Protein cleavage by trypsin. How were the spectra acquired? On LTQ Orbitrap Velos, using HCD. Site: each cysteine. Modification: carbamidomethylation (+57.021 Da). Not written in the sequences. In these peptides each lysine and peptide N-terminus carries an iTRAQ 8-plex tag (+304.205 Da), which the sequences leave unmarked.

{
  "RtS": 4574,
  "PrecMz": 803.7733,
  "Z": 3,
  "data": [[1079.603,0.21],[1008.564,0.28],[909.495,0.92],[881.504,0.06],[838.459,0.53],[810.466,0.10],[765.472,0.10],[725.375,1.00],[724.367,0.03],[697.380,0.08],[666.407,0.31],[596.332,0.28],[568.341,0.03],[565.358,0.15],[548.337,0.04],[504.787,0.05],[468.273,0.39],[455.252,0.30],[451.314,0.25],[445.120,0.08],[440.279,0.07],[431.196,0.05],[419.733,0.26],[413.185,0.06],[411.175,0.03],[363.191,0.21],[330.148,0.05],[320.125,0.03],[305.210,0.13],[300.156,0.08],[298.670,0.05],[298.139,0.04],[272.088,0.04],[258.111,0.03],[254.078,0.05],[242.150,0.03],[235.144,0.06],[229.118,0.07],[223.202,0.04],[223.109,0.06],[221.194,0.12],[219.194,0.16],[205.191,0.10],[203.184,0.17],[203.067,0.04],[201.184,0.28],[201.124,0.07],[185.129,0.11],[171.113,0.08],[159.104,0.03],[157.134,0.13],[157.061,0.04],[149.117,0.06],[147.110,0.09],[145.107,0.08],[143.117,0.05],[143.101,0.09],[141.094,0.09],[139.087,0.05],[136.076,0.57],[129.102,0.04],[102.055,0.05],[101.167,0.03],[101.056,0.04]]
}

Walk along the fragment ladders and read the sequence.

The precursor sits at m/z 803.7733 with charge 3+, so the neutral mass is 2408.298 Da.

For the y series, read from the C-terminus and start from water plus a proton (19.018):
y1 451.314: +432.296 = K(+304.21)
y2 565.358: +114.044 = N
y3 666.407: +101.049 = T
y4 765.472: +99.065 = V
Mass difference, last y ion to MH+: 1643.83 = an unread stretch

Reading the b ions from the N-terminus, with a proton (1.007) as the start:
b1 468.273: +467.266 = Y with the terminal +304.21
b2 596.332: +128.059 = Q
b3 725.375: +129.043 = E
b4 838.459: +113.084 = L/I
b5 909.495: +71.036 = A
b6 1008.564: +99.069 = V
b7 1079.603: +71.039 = A

Between the cleavages of b 1079.603 and y 765.472, by the precursor mass: 565.24 = an unread stretch

Sequence with mass gaps: YQELAVA<gap 565.24>VTNK. Any L could be I.

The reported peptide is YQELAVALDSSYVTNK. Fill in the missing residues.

LDSSY accounts for the 565.24 gap (calc. 565.238).
Its calculated mass is 2408.305 Da, and the precursor gives 2408.298.

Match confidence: 0.99
Ions assigned: 451.31 is y1, 565.36 is y2, 666.41 is y3, 765.47 is y4, 468.27 is b1, 596.33 is b2, 725.38 is b3, 838.46 is b4, 909.50 is b5, 1008.56 is b6, 1079.60 is b7, 548.34 is y2-NH3, 440.28 is a1, 568.34 is a2, 697.38 is a3, 810.47 is a4, 881.50 is a5, 143.12 is internal AV-CO, 157.13 is internal LA-CO, 171.11 is internal AV, 185.13 is internal LA, 201.12 is internal VT, 203.07 is internal DS, 229.12 is internal LD, 242.15 is internal AVA, 258.11 is internal QE, 300.16 is internal ALD, 102.06 is imm(E), 136.08 is imm(Y), 305.21 is tag ion